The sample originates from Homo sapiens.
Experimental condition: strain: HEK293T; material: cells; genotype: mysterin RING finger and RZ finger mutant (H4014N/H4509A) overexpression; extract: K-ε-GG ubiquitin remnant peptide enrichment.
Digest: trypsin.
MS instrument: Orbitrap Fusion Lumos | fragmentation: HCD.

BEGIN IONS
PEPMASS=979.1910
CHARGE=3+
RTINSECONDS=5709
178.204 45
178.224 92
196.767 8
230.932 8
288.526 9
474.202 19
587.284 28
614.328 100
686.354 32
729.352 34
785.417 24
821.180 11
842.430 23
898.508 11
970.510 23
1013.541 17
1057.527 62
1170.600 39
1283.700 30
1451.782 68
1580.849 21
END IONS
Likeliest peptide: AAMEALVVEVTK(+114.04)QPAIISQLDPVNER 0.99
Chemical formula: C127H215N35O42S
Calculated mass: 2934.5485 Da
Explained intensity: 71%
From protein: ATP-dependent RNA helicase A (DHX9, Q08211)
Organism: Homo sapiens
Measured neutral mass: 2934.551 Da
Peaks accounted for:
b5 474.202
b6 587.284
y5 614.328
b7 686.354
y6 729.352
b8 785.417
y7 842.430
y8 970.510
b10 1013.541
y9 1057.527
y10 1170.600
y11 1283.700
y13 1451.782